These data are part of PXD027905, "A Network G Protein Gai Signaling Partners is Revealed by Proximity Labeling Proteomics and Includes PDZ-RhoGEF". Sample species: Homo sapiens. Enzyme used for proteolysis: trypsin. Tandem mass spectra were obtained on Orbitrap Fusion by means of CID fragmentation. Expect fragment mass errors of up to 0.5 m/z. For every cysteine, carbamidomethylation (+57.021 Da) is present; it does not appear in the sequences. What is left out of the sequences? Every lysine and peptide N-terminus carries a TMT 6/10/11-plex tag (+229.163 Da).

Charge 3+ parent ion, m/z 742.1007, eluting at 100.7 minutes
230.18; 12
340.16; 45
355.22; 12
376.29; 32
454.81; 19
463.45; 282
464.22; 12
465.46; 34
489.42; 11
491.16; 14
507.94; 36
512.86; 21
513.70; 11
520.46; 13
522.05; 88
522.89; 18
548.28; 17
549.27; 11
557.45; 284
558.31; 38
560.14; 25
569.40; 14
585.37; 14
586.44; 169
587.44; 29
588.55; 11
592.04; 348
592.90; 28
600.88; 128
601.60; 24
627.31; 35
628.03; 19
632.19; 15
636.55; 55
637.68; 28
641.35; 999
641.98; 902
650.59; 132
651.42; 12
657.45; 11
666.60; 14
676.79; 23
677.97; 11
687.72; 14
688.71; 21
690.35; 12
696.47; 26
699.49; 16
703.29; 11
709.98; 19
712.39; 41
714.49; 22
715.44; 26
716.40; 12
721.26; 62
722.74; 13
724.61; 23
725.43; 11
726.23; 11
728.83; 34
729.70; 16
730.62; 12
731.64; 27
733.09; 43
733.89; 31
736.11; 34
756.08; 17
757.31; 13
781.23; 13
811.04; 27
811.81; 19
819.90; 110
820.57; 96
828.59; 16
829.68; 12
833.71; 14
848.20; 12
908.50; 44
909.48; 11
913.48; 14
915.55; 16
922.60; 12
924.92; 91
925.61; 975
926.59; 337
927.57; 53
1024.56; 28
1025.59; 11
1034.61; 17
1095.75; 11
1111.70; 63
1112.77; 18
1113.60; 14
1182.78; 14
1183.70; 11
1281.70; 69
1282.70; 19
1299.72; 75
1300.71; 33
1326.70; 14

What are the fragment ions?
376.29: y1, 463.45: y6^2, 465.46: b7^2, 522.05: b8^2, 557.45: b9^2, 586.44: y3, 587.44: y3 isotope, 592.04: y9^2, 600.88: b10^2, 641.35: b11-H2O^2, 650.59: b11^2, 676.79: y11^2, 696.47: y4-H2O, 714.49: y4, 811.04: b14-H2O^2, 819.90: b14^2, 908.50: y6-NH3, 909.48: y6-NH3 isotope, 924.92: b16^2, 925.61: y6, 926.59: y6 isotope, 1111.70: y8, 1112.77: y8 isotope, 1281.70: b11-H2O, 1282.70: b11-H2O isotope, 1299.72: b11, 1300.71: b11 isotope

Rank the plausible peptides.
AAVHTYGIASVPNQPLK, probability 99%

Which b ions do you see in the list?
b7, b8, b9, b10, b11, b14 and b16.

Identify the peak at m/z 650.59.
The signal at m/z 650.59 is annotated b11^2: the first 11 residues (AAVHTYGIASV), charge 2+.

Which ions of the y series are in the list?
y1, y3, y4, y6, y8, y9 and y11.